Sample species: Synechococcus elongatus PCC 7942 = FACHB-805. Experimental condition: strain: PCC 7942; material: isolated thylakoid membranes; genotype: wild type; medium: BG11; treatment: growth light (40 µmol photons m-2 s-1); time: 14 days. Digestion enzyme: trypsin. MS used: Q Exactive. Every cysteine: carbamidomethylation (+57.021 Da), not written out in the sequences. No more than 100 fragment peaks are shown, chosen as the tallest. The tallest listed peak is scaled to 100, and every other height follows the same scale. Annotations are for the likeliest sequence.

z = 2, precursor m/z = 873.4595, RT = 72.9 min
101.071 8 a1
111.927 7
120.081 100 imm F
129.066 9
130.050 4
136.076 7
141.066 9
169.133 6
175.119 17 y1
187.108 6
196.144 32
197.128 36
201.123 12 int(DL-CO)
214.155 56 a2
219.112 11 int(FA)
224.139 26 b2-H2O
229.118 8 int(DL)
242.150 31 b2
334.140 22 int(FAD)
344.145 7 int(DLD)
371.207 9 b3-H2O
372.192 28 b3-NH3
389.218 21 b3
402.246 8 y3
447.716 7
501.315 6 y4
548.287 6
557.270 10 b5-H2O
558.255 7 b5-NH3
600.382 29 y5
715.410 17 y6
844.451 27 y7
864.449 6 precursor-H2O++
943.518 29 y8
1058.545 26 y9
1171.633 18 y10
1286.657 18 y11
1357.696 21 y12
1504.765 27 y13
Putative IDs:
  QLFADLDVEDVVNLR (very strong, 99%)
PTMs: none
Formula: C77H124N20O26
Monoisotopic mass: 1744.8996 Da
Matched intensity: 82%
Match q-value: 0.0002